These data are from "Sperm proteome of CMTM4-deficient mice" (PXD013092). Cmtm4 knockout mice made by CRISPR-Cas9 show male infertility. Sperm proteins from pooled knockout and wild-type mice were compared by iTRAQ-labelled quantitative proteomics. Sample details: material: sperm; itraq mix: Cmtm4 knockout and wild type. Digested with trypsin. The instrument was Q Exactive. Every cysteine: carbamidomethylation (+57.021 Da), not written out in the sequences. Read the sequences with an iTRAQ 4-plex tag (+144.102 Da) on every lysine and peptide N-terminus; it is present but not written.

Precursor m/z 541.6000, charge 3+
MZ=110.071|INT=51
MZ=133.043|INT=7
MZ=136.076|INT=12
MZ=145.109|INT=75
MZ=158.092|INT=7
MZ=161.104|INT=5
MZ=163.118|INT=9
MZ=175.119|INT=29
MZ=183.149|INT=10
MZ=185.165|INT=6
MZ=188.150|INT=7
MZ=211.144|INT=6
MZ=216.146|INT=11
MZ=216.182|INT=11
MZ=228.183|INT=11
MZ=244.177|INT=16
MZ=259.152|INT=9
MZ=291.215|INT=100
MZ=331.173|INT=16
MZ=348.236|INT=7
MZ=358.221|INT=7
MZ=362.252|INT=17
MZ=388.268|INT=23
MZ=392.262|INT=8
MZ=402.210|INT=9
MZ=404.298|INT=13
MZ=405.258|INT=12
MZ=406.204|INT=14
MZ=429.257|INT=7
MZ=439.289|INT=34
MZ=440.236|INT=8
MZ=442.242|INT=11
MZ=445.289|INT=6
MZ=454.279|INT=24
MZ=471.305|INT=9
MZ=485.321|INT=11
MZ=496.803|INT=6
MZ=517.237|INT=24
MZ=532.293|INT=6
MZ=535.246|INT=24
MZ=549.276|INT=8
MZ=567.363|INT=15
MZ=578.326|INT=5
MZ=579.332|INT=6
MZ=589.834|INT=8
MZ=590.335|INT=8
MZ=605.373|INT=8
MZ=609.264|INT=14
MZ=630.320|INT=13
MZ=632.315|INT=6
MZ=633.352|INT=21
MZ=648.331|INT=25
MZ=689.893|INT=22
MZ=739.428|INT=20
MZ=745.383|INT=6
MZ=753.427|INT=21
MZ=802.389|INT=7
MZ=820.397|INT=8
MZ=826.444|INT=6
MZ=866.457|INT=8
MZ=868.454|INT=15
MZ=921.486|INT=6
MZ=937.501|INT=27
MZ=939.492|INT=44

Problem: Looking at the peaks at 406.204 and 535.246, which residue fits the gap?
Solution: gap=129.042; residue=glutamate (E); residue mass=129.043

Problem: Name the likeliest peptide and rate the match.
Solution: QEFTTSHLESGSR [99%]

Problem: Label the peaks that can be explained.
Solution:
| m/z | ion |
|---|---|
| 175.119 | y1 |
| 406.204 | y4 |
| 535.246 | y5 |
| 648.331 | y6 |
| 402.210 | b2 |
| 549.276 | b3 |
| 158.092 | y1-NH3 |
| 517.237 | y5-H2O |
| 630.320 | y6-H2O |
| 632.315 | b4-H2O |
| 820.397 | b6-H2O |
| 110.071 | H immonium |
| 145.109 | intact tag |

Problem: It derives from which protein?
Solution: ADP-dependent glucokinase (Adpgk, Q8VDL4), residues 431 to 443.

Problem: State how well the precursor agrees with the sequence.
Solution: Theory gives m/z 541.6012; the error is then -2.2 ppm.

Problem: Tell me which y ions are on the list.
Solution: y1, y4, y5 and y6.

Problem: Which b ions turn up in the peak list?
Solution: b2 and b3.